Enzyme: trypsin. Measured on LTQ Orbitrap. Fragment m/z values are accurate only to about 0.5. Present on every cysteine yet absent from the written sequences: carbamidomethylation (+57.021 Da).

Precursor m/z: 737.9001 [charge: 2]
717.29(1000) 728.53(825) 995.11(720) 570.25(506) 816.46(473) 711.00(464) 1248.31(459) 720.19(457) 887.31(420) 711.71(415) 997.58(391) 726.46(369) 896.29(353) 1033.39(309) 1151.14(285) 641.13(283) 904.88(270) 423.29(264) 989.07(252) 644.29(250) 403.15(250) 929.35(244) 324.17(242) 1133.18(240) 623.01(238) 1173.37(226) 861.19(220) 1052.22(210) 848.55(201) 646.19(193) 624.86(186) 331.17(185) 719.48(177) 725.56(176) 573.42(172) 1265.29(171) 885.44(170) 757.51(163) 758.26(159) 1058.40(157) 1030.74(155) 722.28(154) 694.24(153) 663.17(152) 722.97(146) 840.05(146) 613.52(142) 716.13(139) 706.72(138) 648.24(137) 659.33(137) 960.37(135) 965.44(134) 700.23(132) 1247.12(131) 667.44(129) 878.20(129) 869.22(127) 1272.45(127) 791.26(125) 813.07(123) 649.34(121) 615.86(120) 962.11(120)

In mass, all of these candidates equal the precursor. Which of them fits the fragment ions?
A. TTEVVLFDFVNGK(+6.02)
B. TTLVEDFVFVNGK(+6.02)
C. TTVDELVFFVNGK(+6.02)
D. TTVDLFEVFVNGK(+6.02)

Best fit: C
Match counts for b and y ions: 7 for A, 9 for B, 14 for C and 9 for D.

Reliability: confident
Annotation:
y3	324.17
y4	423.29
y5	570.25
b6	659.33
y6	717.29
precursor-H2O 2+	728.53
b7	758.26
y7	816.46
b8-H2O	887.31
y8	929.35
y9	1058.40
y10	1173.37
y11	1272.45